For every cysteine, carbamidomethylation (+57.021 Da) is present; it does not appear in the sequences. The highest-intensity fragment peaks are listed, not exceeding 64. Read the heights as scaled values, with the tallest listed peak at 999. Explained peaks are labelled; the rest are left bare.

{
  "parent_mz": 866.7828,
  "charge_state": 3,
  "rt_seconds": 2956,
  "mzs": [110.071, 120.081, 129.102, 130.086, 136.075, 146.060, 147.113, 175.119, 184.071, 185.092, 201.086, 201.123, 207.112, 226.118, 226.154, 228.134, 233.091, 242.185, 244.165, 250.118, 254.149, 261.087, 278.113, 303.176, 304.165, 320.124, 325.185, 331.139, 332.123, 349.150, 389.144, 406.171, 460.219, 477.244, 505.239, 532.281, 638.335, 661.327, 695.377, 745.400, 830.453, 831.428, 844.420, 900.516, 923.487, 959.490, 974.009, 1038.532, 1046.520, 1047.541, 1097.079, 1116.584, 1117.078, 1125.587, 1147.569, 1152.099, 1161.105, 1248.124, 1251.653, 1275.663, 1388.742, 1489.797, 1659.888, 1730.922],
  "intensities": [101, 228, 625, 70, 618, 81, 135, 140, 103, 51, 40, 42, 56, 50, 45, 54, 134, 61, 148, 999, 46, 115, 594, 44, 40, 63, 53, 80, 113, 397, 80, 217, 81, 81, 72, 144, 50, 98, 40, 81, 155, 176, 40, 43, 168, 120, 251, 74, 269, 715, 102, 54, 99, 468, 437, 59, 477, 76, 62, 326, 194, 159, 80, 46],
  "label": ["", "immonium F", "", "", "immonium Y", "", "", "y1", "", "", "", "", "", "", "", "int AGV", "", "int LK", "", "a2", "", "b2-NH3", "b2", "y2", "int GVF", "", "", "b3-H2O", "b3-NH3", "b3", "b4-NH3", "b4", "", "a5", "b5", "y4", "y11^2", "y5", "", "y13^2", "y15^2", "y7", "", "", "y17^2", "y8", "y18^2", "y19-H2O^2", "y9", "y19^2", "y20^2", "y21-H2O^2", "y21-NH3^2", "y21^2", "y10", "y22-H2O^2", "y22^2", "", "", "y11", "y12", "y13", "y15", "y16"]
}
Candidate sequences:
1. NYAGVFTDAGLTLKTSQGLETQQR [0.90]
Mods: none; Calculated mass: 2597.3085 Da; Observed mass: 2597.327 Da; Order not shown by the fragments: N1-Y2, G10-L11, G18-L19, T21-Q22

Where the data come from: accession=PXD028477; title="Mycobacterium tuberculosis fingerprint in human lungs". The study covers Homo sapiens and Mycobacterium tuberculosis H37Rv. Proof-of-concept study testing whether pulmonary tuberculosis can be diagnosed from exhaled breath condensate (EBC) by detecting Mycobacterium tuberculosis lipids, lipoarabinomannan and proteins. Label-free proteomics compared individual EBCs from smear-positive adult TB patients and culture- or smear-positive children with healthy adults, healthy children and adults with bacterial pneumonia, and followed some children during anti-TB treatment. EBC lyophilised; 35 µg protein in 5% SDS, TCEP/chloroacetamide, S-Trap trypsin digestion; nanoLC C18 50 cm, 60 min gradient, Q Exactive HF-X DDA top12 HCD; Mascot search against human and M. tuberculosis H37Rv. The sample: material: exhaled breath condensate; extract: total protein, trypsin digest. Proteins were subjected to digestion with trypsin. Run on Q Exactive HF-X.